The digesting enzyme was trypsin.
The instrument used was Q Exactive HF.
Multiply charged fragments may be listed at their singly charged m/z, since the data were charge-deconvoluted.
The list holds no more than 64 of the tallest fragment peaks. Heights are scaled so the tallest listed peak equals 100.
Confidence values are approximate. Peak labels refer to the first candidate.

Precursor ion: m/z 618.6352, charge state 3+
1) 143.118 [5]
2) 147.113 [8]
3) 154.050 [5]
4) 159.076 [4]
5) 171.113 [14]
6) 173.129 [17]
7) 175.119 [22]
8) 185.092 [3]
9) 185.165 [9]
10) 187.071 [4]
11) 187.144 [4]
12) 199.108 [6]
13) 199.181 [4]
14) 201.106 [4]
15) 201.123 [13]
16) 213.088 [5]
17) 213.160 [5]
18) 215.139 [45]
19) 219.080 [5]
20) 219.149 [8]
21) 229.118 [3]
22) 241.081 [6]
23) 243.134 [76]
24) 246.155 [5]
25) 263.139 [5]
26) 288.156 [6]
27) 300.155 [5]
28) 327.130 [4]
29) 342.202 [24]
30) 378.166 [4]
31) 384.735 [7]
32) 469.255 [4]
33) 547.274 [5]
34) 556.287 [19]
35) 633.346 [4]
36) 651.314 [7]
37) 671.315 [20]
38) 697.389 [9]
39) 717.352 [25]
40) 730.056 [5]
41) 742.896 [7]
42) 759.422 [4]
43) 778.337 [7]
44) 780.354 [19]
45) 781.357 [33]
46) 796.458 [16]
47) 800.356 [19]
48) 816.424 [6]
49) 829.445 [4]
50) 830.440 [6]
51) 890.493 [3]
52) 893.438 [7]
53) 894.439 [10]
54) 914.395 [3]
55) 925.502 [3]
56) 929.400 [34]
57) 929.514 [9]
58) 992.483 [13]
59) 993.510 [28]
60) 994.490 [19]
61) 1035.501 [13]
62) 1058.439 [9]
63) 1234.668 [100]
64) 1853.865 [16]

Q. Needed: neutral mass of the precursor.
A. 1852.884 Da. Working: subtract the proton mass 1.00728 from the m/z, then multiply by 3.

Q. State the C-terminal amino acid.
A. Arginine, symbol R.

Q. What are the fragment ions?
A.
ion	m/z
a_2	171.113
y_1	175.119
b_2	199.108
y_3	469.255
y_4	556.287
y_5	671.315
b_7	697.389
b_8	796.458
y_6	800.356
b_9	925.502
y_7	929.400
y_8	1058.439

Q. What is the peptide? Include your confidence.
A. TPVKPSSVEEEDSFFR
Match probability: 0.99
Also possible: nothing close

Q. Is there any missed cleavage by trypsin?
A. None.